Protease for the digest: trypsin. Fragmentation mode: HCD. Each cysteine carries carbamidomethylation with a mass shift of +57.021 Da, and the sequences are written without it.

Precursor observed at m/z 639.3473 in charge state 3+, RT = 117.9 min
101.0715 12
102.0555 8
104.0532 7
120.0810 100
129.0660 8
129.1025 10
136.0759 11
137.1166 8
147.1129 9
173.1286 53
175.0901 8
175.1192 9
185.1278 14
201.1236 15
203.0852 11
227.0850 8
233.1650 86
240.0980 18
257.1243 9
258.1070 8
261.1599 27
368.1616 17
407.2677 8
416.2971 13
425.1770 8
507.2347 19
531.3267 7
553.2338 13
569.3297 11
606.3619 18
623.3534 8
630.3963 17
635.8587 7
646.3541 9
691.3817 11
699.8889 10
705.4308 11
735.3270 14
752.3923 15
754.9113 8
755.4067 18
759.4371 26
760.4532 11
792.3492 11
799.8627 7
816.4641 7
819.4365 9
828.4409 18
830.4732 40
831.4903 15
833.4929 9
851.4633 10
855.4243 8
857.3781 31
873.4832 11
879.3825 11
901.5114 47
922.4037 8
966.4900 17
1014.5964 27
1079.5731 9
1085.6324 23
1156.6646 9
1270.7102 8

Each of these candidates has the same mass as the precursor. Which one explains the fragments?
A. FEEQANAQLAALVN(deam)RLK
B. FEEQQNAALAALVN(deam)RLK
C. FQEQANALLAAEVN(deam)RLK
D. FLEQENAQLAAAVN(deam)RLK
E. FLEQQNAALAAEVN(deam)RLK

FLEQQNAALAAEVN(deam)RLK, labeled E. Matched b and y ions per candidate: 4 for A, 4 for B, 8 for C, 7 for D and 15 for E.

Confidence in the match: high
Ions assigned: 101.0715 -> immonium Q; 102.0555 -> immonium E; 120.0810 -> immonium F; 129.1025 -> y1-18; 147.1129 -> y1; 185.1278 -> int(AL); 233.1650 -> a2; 240.0980 -> int(EQ-18); 257.1243 -> int(QQ); 258.1070 -> int(EQ); 261.1599 -> b2; 416.2971 -> y3; 531.3267 -> y4; 630.3963 -> y5; 635.8587 -> y12^2; 691.3817 -> y13-17^2; 699.8889 -> y13^2; 754.9113 -> y14-18^2; 755.4067 -> y14-17^2; 759.4371 -> y6; 819.4365 -> y15-18^2; 828.4409 -> y15^2; 830.4732 -> y7; 901.5114 -> y8; 1014.5964 -> y9; 1085.6324 -> y10; 1156.6646 -> y11; 1270.7102 -> y12
Likely also present: SIDMDRGFLSGPMGSGMR [z=3] - 175.1192 -> y1; 201.1236 -> b2; 507.2347 -> y5; 735.3270 -> y7; 792.3492 -> y8; 879.3825 -> y9; 922.4037 -> b8